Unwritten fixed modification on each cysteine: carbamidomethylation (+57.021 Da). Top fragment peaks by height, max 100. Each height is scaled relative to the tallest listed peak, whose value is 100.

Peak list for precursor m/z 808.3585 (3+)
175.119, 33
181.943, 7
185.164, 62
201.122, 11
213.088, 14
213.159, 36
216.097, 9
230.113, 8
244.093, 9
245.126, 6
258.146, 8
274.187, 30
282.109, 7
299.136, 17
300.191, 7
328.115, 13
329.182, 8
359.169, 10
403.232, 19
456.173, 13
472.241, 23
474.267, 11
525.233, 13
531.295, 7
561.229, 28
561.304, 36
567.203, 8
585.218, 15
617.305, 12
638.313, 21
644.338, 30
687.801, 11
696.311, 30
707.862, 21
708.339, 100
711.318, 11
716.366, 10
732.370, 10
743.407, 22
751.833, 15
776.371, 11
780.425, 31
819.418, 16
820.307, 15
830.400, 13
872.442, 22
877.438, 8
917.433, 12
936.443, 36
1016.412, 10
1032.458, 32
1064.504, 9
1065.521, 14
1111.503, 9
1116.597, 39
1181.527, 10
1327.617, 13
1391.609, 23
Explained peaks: {"175.119": "y1 +R", "274.187": "y2 +V", "403.232": "y3 +E", "474.267": "y4 +A", "561.304": "y5 +S", "708.339": "y6 +M[+15.9949]", "936.443": "y8 +EV", "1064.504": "y9 +Q", "1391.609": "y12 +PDD", "696.311": "y12 2+", "213.159": "b2 +VI", "300.191": "b3 +S", "472.241": "b5 +GD", "716.366": "b7 +PF", "830.400": "b8 +N", "917.433": "b9 +S", "1032.458": "b10 +D", "644.338": "y6-CH4SO", "743.407": "y7-CH4SO", "872.442": "y8-CH4SO", "1327.617": "y12-CH4SO", "687.801": "y12-NH3 2+", "1111.503": "b11-H2O", "185.164": "a2", "201.122": "internal IS", "213.088": "internal DP", "216.097": "internal DQ-CO", "244.093": "internal DQ", "245.126": "internal PF", "258.146": "internal ISG", "328.115": "internal DPD", "359.169": "internal PFN", "456.173": "internal PDDQ", "561.229": "internal PFNSD", "585.218": "internal PDDQE"}
Candidate sequences:
  VISGDPFNSDPDDQEVM[+15.9949]SAEVR | very high, 99%
PTMs: oxidation on M17
Formula: C100H155N27O41S
Theoretical neutral mass: 2422.0594 Da
Share of listed intensity explained: 71%
Backbone bonds with an ion: 15 of 21
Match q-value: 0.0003

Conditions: Species of origin: Nicotiana benthamiana. Experimental condition: material: leaf; treatment: biotin labelling; time: 30 min; extract: streptavidin enrichment of biotinylated proteins. The proteins underwent trypsin digestion. Data were collected with HCD fragmentation on Q Exactive.